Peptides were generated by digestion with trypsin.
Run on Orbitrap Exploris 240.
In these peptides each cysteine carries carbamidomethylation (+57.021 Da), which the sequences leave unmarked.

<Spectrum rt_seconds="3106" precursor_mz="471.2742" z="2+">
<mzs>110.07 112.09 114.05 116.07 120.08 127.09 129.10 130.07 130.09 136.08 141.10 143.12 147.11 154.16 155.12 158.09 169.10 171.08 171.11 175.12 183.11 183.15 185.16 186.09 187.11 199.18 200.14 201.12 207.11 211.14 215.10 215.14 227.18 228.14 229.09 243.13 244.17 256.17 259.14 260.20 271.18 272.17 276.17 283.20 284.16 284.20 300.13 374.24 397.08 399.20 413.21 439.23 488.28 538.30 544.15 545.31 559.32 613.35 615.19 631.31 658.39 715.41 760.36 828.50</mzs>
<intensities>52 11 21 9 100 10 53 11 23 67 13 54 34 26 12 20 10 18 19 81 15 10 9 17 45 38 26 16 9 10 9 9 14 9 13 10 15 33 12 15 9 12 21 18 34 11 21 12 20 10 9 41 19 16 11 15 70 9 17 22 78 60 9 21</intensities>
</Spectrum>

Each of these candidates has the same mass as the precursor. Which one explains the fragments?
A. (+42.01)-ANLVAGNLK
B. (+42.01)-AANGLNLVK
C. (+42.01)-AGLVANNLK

(+42.01)-AGLVANNLK (C).

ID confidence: 99%
Fragment assignments: y6 at 658.39, y5 at 559.32, y1-H2O at 129.10, b3 at 284.16, y1 at 147.11, a3 at 256.17, y1-NH3 at 130.09, b1 at 114.05, y8 at 828.50, internal ANN at 300.13, y4 at 488.28, b2 at 171.08, y2 at 260.20, y3 at 374.24, internal LVA at 284.20, internal VANN at 399.20, internal ANNL at 413.21